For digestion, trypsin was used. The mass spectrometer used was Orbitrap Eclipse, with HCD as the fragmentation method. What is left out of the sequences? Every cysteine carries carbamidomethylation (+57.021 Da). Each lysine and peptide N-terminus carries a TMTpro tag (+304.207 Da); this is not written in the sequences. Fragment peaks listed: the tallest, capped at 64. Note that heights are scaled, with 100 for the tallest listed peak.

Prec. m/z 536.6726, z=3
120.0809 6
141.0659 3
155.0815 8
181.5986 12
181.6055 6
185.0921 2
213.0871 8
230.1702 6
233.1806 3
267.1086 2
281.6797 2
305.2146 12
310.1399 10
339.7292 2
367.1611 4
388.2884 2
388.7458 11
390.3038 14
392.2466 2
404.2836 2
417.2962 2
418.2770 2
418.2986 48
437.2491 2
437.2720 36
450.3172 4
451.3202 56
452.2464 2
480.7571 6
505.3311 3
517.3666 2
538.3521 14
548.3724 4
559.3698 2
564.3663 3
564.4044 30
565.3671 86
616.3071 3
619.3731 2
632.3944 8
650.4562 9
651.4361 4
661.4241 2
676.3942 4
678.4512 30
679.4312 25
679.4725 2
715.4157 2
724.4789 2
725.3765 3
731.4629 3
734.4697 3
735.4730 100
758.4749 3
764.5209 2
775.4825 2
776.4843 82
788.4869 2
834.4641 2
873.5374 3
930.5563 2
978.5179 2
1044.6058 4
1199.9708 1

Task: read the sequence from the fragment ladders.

The uncharged mass of the precursor at m/z 536.6726 (3+) is 1606.996 Da.

Start at 19.018 (water plus a proton) and follow the y series from the C-terminus:
y1 451.3202: +432.3024 = K(+304.21)
y2 564.4044: +113.0842 = L/I
y3 679.4312: +115.0268 = D
y4 776.4843: +97.0531 = P
y5 873.5374: +97.0531 = P
y6 930.5563: +57.0189 = G
Step from the final y ion to the whole peptide (MH+): 677.45 = unidentified residues

Beginning at a proton (1.007), read the b ions from the N-terminus:
b1 418.2986: +417.2913 = L/I with the terminal +304.21
b2 565.3671: +147.0685 = F
b3 678.4512: +113.0841 = L/I
b4 735.4730: +57.0218 = G
b(n) 1044.6058: +309.1328 = unidentified residues
End of the b ladder to MH+ - H2O: 545.39 = a gap that may be K(+304.21) + L/I (this step gives no order)

For the matched peptide, IFIGPPDIK, the calculated mass is 1606.994 Da. Caveat: nothing in these steps tells L from I.

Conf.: high
Peak assignments: 735.4730 is b4, 565.3671 is b2, 776.4843 is y4, 451.3202 is y1, 418.2986 is b1, 437.2720 is y5^2, 678.4512 is b3, 564.4044 is y2, 679.4312 is y3, 390.3038 is a1, 305.2146 is intact tag, 388.7458 is y4^2, 310.1399 is int(PPD), 650.4562 is a3, 155.0815 is int(GP), 213.0871 is int(PD), 120.0809 is immonium F, 367.1611 is int(GPPD), 1044.6058 is b7, 873.5374 is y5, 758.4749 is y4-H2O, 185.0921 is int(PD-CO), 661.4241 is y3-H2O, 930.5563 is y6